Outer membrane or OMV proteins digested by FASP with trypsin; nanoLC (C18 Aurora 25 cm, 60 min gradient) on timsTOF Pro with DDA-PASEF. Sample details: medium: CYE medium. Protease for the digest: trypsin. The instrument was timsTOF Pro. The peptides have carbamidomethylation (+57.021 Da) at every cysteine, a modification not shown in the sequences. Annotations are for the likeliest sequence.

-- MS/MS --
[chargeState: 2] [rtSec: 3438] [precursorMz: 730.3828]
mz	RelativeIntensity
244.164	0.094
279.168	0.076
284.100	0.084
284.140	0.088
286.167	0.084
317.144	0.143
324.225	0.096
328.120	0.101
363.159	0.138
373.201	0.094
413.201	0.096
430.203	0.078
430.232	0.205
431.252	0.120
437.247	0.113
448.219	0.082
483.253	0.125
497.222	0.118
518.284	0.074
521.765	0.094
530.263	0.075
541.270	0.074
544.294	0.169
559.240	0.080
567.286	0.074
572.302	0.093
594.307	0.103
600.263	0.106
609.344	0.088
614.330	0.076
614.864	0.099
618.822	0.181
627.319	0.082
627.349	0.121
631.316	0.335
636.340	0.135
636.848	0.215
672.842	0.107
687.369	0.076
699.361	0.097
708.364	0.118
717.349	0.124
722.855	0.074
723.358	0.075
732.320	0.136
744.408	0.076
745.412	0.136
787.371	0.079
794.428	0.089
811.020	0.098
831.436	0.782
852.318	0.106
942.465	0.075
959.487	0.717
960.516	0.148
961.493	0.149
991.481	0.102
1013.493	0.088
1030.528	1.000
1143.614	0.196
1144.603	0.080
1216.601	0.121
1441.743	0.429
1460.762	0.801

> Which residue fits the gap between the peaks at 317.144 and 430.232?
Peak-to-peak difference 113.088; matches leucine or isoleucine (L/I), residue mass 113.084.

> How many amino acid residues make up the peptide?
13 residues.

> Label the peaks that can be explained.
244.164 [y2], 284.140 [int WP], 317.144 [b3], 413.201 [b4-17], 430.232 [b4], 483.253 [b5-18], 544.294 [y4], 572.302 [y10^2+], 631.316 [y5], 636.340 [y11^2+], 744.408 [y6], 831.436 [y7], 942.465 [y8-17], 959.487 [y8], 1013.493 [b10-17], 1030.528 [b10], 1143.614 [y10], 1216.601 [b11]

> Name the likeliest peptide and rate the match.
#1 TSQLAQSISNWPK (prob. 99%)